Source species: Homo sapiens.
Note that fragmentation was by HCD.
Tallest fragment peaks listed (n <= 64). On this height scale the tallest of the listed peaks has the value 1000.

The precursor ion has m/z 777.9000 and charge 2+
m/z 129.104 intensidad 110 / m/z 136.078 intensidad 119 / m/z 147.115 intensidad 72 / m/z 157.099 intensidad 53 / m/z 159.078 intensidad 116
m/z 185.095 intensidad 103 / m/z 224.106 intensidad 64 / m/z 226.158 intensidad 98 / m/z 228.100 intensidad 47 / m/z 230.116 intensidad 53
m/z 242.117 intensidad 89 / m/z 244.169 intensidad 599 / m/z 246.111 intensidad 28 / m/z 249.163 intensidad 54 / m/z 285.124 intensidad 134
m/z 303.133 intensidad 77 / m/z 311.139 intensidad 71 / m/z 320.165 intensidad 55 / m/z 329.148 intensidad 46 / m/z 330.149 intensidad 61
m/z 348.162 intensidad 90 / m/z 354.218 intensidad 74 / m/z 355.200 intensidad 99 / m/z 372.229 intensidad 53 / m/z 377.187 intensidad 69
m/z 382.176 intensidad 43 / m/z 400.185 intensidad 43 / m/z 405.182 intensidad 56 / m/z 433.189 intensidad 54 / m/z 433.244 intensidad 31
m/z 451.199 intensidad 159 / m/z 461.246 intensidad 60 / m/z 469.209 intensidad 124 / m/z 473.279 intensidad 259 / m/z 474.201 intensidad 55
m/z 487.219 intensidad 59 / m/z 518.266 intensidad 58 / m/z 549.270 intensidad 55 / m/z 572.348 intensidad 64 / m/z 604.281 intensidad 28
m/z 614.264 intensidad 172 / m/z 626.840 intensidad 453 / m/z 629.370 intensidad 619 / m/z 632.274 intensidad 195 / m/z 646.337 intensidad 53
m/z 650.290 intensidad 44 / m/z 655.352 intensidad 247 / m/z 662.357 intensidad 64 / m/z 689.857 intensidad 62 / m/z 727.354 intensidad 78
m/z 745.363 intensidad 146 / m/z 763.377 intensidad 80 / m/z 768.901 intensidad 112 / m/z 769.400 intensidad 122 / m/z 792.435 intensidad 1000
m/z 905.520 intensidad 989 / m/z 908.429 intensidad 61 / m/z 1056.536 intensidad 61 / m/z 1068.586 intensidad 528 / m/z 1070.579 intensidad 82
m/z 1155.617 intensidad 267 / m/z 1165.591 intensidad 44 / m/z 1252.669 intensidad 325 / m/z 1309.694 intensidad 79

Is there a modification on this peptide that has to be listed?
No.

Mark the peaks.
147.115: y1 +K, 244.169: y2 +P, 372.229: y3 +Q, 473.279: y4 +T, 572.348: y5 +V, 629.370: y6 +G, 792.435: y7 +Y, 905.520: y8 +L, 1068.586: y9 +Y, 1155.617: y10 +S, 1252.669: y11 +P, 626.840: y11(2+), 1309.694: y12 +G, 655.352: y12(2+), 159.078: b2 +TG, 246.111: b3 +S, 303.133: b4 +G, 400.185: b5 +P, 487.219: b6 +S, 650.290: b7 +Y, 763.377: b8 +L, 129.104: y1-18, 226.158: y2-18, 354.218: y3-18, 355.200: y3-17, 689.857: y13-18(2+), 228.100: b3-18, 285.124: b4-18, 382.176: b5-18, 469.209: b6-18, 632.274: b7-18, 745.363: b8-18, 908.429: b9-18, 768.901: prec-18(2+), 157.099: int. GV, 185.095: int. PS, 224.106: int. SGP-18, 230.116: int. TQ, 242.117: int. SGP, 320.165: int. YGV, 329.148: int. SGPS, 330.149: int. PSY-18, 348.162: int. PSY, 405.182: int. GPSY, 461.246: int. PSYL, 136.078: imm(Y), 769.400: prec-18(2+) M+1

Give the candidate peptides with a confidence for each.
1) TGSGPSYLYGVTQPK: 99%

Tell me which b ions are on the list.
b2, b3, b4, b5, b6, b7 and b8.

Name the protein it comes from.
Paired immunoglobulin-like type 2 receptor alpha (PILRA, Q9UKJ1), residues 25 to 39 (not unique: other genes encoding it, 1).